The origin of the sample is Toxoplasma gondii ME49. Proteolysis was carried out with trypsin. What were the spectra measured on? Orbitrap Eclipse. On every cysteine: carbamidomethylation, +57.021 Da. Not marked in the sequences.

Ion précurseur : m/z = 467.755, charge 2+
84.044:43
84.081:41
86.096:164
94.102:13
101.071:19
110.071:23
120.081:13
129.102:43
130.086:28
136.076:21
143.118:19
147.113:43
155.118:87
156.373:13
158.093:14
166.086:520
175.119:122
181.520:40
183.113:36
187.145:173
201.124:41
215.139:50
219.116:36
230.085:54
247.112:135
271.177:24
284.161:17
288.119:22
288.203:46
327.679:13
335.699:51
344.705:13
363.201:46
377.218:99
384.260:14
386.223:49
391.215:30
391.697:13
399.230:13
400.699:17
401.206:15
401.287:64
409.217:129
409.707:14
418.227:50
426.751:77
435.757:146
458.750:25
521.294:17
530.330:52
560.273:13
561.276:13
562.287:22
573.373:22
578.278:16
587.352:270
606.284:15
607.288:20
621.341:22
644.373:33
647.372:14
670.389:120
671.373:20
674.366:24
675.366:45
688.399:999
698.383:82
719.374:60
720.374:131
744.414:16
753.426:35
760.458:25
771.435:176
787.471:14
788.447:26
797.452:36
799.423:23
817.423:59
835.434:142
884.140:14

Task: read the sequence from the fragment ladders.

Neutral mass 933.495 Da (precursor m/z 467.755, 2+).

y ions read from the C-terminal end; the starting point is water plus a proton (19.018):
y1 175.119: +156.101 = R
y2 288.203: +113.084 = L/I
y3 401.287: +113.084 = L/I
y4 530.330: +129.043 = E
y5 587.352: +57.022 = G
y6 688.399: +101.047 = T
y7 835.434: +147.035 = M(+15.99)
Between the last y ion and the whole peptide (MH+): 99.07 = V

Calculated mass 933.495 Da; matched peptide VM(ox)TGELLR. The mass differences alone cannot distinguish L from I.

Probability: 99%
Peak assignments: 175.119 = y1 | 288.203 = y2 | 401.287 = y3 | 530.330 = y4 | 587.352 = y5 | 688.399 = y6 | 344.705 = y6²⁺ | 835.434 = y7 | 247.112 = b2 | 158.093 = y1-NH3 | 271.177 = y2-NH3 | 384.260 = y3-NH3 | 670.389 = y6-H2O | 671.373 = y6-NH3 | 335.699 = y6-H2O²⁺ | 771.435 = y7-CH4SO | 817.423 = y7-H2O | 409.217 = y7-H2O²⁺ | 409.707 = y7-NH3²⁺ | 183.113 = b2-CH4SO | 284.161 = b3-CH4SO | 219.116 = a2 | 435.757 = prec-CH4SO²⁺ | 458.750 = prec-H2O²⁺ | 288.119 = TGE internal | 401.206 = TGEL internal | 84.044 = E-H2O immonium | 86.096 = L/I immonium